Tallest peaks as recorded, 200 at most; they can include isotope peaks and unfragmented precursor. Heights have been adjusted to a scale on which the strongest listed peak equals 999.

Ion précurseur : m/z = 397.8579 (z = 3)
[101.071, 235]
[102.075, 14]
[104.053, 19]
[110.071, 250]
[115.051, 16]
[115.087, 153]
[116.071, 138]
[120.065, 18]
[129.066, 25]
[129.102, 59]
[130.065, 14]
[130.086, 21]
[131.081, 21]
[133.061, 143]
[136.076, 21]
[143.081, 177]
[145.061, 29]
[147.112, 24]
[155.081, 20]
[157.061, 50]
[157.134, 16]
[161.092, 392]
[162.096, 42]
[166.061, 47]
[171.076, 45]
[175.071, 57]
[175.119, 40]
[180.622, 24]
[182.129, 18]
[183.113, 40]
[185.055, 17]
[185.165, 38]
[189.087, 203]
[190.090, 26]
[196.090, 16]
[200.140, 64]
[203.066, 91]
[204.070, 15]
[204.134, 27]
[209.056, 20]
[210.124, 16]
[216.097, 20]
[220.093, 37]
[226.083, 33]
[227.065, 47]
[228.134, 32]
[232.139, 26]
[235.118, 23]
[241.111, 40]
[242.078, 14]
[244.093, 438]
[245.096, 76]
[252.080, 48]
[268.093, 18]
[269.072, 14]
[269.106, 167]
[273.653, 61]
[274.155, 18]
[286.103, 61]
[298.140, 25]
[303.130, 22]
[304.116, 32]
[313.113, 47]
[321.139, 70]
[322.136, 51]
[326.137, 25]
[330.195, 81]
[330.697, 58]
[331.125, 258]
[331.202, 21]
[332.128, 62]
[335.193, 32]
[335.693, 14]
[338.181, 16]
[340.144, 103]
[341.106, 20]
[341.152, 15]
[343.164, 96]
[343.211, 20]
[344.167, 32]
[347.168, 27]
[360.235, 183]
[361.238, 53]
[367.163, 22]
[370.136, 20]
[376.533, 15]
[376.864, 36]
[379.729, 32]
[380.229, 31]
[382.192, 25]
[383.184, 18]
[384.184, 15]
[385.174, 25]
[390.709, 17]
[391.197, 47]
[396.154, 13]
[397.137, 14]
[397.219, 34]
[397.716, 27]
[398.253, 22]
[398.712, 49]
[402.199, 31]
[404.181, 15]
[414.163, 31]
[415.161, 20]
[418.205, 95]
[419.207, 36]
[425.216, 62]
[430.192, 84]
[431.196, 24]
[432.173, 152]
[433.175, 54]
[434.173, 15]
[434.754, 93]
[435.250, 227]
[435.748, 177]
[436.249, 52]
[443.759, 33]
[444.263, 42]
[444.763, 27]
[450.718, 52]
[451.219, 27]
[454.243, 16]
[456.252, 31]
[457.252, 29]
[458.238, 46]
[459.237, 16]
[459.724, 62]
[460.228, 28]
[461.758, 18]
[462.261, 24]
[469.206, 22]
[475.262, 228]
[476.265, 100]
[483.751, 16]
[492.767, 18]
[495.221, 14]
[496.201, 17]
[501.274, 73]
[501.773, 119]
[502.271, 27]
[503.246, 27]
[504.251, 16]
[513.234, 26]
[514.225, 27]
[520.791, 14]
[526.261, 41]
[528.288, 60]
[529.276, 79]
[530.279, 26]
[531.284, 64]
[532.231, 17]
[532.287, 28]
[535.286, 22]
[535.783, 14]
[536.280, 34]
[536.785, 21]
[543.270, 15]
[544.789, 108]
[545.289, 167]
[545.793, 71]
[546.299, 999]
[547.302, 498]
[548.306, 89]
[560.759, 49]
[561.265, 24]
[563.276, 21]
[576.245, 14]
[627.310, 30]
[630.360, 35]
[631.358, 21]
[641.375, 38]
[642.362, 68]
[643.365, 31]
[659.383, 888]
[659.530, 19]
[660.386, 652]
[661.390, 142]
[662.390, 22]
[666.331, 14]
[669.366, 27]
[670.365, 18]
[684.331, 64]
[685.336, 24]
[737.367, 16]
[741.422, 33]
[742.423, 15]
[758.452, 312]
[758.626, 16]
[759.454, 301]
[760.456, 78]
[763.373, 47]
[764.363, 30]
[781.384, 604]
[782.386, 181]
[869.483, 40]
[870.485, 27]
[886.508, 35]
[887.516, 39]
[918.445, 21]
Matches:
- AAMHPGTTSYR (confidence 0.99)
Calculated monoisotopic mass: 1190.5502 Da
Mass error: +1.4 ppm
Matched intensity: 15%
Protein match: Dihydroorotase, multifunctional complex type (Amuc_0111, B2ULR2)
Residues: 190-200
Taxon: Akkermansia muciniphila
Annotated peaks: 175.119 = y1, 338.181 = y2, 425.216 = y3, 526.261 = y4, 627.310 = y5, 684.331 = y6, 781.384 = y7, 391.197 = y7(2+), 918.445 = y8, 459.724 = y8(2+), 560.759 = y10(2+), 143.081 = b2, 763.373 = y7-18, 764.363 = y7-17, 382.192 = y7-18(2+), 450.718 = y8-18(2+), 115.087 = a2, 104.053 = imm(M), 110.071 = imm(H), 136.076 = imm(Y), 451.219 = y8-18(2+) isotope, 460.228 = y8(2+) isotope, 561.265 = y10(2+) isotope, 685.336 = y6 isotope, 782.386 = y7 isotope
Probably mixed in: TSDQVLADRGK [z=3] - 147.112 = y1, 189.087 = b2, 204.134 = y2, 304.116 = b3, 360.235 = y3, 432.173 = b4, 475.262 = y4, 546.299 = y5, 659.383 = y6, 758.452 = y7, 886.508 = y8

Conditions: The sample under study is from Akkermansia muciniphila ATCC BAA-835. Protein digestion was performed with trypsin. Data were collected with HCD fragmentation on Orbitrap Exploris 480.